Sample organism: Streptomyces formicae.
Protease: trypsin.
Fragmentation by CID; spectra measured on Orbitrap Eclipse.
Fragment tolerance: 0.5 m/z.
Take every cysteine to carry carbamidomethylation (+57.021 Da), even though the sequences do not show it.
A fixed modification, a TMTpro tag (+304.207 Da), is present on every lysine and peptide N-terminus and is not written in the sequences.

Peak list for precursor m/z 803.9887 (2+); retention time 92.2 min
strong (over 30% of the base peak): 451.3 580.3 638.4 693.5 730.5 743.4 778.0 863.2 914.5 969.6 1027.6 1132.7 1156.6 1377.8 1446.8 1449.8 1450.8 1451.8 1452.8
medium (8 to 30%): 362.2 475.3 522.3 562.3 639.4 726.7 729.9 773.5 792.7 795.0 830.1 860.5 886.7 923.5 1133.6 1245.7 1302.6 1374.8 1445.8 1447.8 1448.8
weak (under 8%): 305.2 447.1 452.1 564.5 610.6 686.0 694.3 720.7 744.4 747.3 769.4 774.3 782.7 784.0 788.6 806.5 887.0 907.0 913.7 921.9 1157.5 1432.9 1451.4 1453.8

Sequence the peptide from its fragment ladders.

Precursor m/z = 803.9887, charge = 2+, neutral mass = 1605.963 Da.

We read the y series from the C-terminus, starting from water plus a proton (19.018):
y1 451.3: +432.3 = K(+304.21)
y2 580.3: +129.0 = E
y3 693.5: +113.2 = L/I
y4 806.5: +113.0 = L/I
y5 969.6: +163.1 = Y
y6 1132.7: +163.1 = Y
y7 1245.7: +113.0 = L/I
From the last y ion to the whole peptide (MH+): 361.3 = G with the terminal +304.21

Reading from the N-terminal end, the b series starts at a proton (1.007):
b1 362.2: +361.2 = G with the terminal +304.21
b2 475.3: +113.1 = L/I
b3 638.4: +163.1 = Y
b5 914.5: +276.1 = a mass that would fit E + F, or E + M(+15.99), or L/I + Y
b6 1027.6: +113.1 = L/I
b7 1156.6: +129.0 = E
Subtracting water and the last b ion from MH+: 432.4 = K(+304.21)

The peptide comes out as GLYYLLEK, calculated mass 1605.963 Da. These steps cannot tell L from I.

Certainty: 99%
What each peak is:
- b1, 362.2
- y1, 451.3
- y1 iso1, 452.1
- b2, 475.3
- y2-H2O, 562.3
- y2, 580.3
- b3, 638.4
- b3 iso1, 639.4
- y3, 693.5
- y3 iso1, 694.3
- a4, 773.5
- y4-H2O, 788.6
- precursor-H2O^2, 795.0
- y4, 806.5
- b5, 914.5
- y5, 969.6
- b6, 1027.6
- y6, 1132.7
- y6 iso1, 1133.6
- b7, 1156.6
- b7 iso1, 1157.5
- y7, 1245.7